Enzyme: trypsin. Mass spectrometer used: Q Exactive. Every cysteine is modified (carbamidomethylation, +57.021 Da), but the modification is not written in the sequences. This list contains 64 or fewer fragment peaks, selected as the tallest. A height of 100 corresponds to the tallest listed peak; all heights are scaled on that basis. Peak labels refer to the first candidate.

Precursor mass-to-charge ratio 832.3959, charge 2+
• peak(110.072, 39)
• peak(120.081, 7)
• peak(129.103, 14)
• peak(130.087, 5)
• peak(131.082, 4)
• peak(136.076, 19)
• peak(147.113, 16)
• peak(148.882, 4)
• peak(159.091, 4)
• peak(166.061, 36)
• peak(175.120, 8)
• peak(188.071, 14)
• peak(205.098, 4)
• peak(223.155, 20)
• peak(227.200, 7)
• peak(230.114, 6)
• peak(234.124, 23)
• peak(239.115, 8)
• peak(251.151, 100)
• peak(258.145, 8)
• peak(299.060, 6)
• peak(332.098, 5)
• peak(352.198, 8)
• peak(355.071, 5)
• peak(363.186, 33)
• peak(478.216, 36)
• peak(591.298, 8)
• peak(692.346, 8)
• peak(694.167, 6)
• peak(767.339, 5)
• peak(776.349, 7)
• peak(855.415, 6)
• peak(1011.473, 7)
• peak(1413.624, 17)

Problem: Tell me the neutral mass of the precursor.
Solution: 1662.777 Da, which is the difference m/z − 1.00728 multiplied by 2.

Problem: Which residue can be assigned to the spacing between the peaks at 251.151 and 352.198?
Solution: Delta = 101.047; match: threonine (T) (residue mass 101.048).

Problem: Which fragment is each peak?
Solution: H immonium at 110.072; y1-H2O at 129.103; y1-NH3 at 130.087; Y immonium at 136.076; y1 at 147.113; a2 at 223.155; int(HT) at 239.115; b2 at 251.151; y2-H2O at 258.145; b3 at 352.198; y3 at 363.186; y4 at 478.216; y5 at 591.298; y6 at 692.346; y14-NH3++ at 767.339; y7 at 855.415

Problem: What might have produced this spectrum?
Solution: LHTEGDGVYTLN(deam)SEK, 0.99